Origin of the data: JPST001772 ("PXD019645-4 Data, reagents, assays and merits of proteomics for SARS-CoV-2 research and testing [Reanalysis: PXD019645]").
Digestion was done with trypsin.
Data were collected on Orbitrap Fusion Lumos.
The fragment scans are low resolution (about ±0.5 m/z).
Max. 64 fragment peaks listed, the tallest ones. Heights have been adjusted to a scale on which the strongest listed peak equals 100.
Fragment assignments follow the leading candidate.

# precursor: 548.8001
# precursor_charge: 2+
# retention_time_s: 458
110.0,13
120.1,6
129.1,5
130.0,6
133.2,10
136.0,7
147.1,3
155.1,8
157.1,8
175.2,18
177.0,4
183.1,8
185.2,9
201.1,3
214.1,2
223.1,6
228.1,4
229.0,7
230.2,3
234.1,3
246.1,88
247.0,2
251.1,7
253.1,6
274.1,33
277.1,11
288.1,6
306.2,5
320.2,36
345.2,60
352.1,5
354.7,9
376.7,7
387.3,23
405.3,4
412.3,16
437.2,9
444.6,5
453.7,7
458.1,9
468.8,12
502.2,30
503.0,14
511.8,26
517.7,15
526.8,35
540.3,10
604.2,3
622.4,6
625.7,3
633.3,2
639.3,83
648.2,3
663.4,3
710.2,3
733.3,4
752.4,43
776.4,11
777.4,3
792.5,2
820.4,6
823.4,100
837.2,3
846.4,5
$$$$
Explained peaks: y1 = 175.2 | y2 = 288.1 | y3 = 387.3 | y4 = 502.2 | y5 = 639.3 | y5²⁺ = 320.2 | y6 = 752.4 | y6²⁺ = 376.7 | y7 = 823.4 | y7²⁺ = 412.3 | y8²⁺ = 468.8 | b2 = 274.1 | b3 = 345.2 | b4 = 458.1 | b6 = 710.2 | y1-H2O = 157.1 | y5-NH3 = 622.4 | a1 = 133.2 | a2 = 246.1 | Imm-H = 110.0
Best match: C(cam)LAIHDVIR
Reliability: 0.99
Close rivals: none found
Elemental formula: C47H81N15O13S; Intensity explained: 66%; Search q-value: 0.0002